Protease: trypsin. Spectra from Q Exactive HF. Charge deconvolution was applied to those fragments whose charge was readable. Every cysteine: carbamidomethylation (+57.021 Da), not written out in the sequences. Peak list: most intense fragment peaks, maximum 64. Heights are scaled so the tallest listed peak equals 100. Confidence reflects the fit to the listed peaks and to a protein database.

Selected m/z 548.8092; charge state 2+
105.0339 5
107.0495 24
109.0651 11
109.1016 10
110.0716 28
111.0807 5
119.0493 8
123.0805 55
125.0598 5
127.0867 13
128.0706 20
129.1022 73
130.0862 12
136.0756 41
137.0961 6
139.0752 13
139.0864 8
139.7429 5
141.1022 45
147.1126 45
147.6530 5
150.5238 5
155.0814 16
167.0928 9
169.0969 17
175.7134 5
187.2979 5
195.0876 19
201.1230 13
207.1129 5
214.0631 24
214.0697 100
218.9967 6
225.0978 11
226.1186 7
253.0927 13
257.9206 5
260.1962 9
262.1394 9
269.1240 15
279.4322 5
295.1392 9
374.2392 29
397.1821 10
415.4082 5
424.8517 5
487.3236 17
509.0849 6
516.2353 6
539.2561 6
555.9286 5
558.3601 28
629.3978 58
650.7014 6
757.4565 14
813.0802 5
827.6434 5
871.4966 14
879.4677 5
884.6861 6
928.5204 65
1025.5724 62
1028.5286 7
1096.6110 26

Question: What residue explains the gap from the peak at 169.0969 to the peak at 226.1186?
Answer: Gap of 57.0217 observed, consistent with residue mass 57.0215 for glycine (G).

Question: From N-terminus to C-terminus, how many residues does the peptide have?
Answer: Its length is 12 residues.

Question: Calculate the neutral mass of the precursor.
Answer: The expression (m/z − 1.00728) × 2 evaluates to 1095.604 Da.

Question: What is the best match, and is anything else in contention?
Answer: APGNQAAIGGLK (confident, 99%)

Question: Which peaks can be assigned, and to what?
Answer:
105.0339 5 unassigned
107.0495 24 unassigned
109.0651 11 unassigned
109.1016 10 unassigned
110.0716 28 unassigned
111.0807 5 unassigned
119.0493 8 unassigned
123.0805 55 unassigned
125.0598 5 unassigned
127.0867 13 unassigned
128.0706 20 unassigned
129.1022 73 y(1)-H2O+
130.0862 12 y(1)-NH3+
136.0756 41 unassigned
137.0961 6 unassigned
139.0752 13 unassigned
139.0864 8 unassigned
139.7429 5 unassigned
141.1022 45 a(2)+
147.1126 45 y(1)+
147.6530 5 unassigned
150.5238 5 unassigned
155.0814 16 unassigned
167.0928 9 unassigned
169.0969 17 b(2)+
175.7134 5 unassigned
187.2979 5 unassigned
195.0876 19 unassigned
201.1230 13 unassigned
207.1129 5 unassigned
214.0631 24 unassigned
214.0697 100 unassigned
218.9967 6 unassigned
225.0978 11 unassigned
226.1186 7 b(3)+
253.0927 13 unassigned
257.9206 5 unassigned
260.1962 9 y(2)+
262.1394 9 unassigned
269.1240 15 internal PGN
279.4322 5 unassigned
295.1392 9 unassigned
374.2392 29 y(4)+
397.1821 10 internal PGNQ
415.4082 5 unassigned
424.8517 5 unassigned
487.3236 17 y(5)+
509.0849 6 unassigned
516.2353 6 unassigned
539.2561 6 b(6)+
555.9286 5 unassigned
558.3601 28 y(6)+
629.3978 58 y(7)+
650.7014 6 unassigned
757.4565 14 y(8)+
813.0802 5 unassigned
827.6434 5 unassigned
871.4966 14 y(9)+
879.4677 5 unassigned
884.6861 6 unassigned
928.5204 65 y(10)+
1025.5724 62 y(11)+
1028.5286 7 unassigned
1096.6110 26 prec+

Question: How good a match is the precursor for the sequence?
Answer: Since the calculated m/z is 548.8091, the error works out to +0.2 ppm.